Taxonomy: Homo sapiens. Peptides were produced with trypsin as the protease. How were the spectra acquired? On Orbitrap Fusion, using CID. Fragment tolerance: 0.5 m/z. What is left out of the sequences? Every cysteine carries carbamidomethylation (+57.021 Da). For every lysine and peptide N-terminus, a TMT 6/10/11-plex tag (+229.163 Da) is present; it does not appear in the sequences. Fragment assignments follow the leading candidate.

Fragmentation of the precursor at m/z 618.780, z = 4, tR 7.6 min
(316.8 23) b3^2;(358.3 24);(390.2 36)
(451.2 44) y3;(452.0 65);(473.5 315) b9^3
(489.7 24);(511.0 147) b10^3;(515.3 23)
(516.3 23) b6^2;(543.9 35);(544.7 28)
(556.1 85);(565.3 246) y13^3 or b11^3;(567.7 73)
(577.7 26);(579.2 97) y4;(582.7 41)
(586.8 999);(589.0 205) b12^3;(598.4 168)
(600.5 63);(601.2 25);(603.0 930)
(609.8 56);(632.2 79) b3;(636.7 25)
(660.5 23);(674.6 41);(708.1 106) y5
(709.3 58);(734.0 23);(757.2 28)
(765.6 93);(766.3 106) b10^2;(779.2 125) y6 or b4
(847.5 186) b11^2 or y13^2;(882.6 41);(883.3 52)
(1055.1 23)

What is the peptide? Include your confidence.
HQHM[Oxidation]HDRDDLYAEQM[Oxidation]ER
Match confidence: very high

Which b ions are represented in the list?
b3, b6, b9, b10 and b12.

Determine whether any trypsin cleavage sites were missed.
Cleavage did not occur after R7; the total is 1.